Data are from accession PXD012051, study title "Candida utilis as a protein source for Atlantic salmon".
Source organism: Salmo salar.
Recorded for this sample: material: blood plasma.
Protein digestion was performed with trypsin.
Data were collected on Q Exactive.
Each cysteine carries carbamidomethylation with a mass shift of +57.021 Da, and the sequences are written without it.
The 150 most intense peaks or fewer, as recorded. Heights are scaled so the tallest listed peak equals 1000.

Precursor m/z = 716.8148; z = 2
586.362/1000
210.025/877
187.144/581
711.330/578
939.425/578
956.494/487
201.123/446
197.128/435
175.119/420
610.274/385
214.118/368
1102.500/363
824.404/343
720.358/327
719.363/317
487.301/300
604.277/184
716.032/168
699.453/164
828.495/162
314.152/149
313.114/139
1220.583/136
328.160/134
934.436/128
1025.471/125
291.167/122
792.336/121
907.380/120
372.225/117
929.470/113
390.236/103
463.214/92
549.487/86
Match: DSQYDLTFQCR
Match probability: 0.99
Modified residues: only the fixed ones
Monoisotopic mass: 1431.6089 Da
Precursor mass error: +4.3 ppm
Matched intensity: 29%
From protein: Zona pellucida sperm-binding protein 4 (LOC106573520, A0A1S3MLW1)
Position in protein: 302-312
Precursor neutral mass: 1431.615 Da
Peak identities:
175.119 → y1
463.214 → y3
610.274 → y4
711.330 → y5
824.404 → y6
939.425 → y7
1102.500 → y8
313.114 → b3-H2O